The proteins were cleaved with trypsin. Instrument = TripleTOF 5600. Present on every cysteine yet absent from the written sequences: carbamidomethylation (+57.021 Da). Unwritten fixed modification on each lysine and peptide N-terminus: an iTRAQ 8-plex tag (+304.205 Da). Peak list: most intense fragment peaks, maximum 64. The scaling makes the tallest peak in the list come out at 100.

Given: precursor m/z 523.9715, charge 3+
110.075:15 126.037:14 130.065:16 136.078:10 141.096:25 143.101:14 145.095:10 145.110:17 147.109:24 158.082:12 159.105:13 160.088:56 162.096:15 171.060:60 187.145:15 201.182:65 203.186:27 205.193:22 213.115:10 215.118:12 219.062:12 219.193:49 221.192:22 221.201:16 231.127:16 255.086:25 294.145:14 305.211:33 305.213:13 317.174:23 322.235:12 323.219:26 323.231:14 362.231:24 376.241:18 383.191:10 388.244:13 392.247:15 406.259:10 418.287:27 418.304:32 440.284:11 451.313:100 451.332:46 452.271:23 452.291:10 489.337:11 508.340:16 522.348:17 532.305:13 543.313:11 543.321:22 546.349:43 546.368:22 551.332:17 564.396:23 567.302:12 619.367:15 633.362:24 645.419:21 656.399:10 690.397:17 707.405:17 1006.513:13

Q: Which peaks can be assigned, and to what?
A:
451.313,y1
546.349,b3
305.211,whole tag
564.396,y2
645.419,b4
376.241,b1
1006.513,b7
489.337,b2

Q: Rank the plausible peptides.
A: ALGVMDDLK (98%)

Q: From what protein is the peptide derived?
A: Alpha-1,3-mannosyl-glycoprotein 2-beta-N-acetylglucosaminyltransferase (Mgat1, P27808), residues 402 to 410.

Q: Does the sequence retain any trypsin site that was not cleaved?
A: No missed cleavages.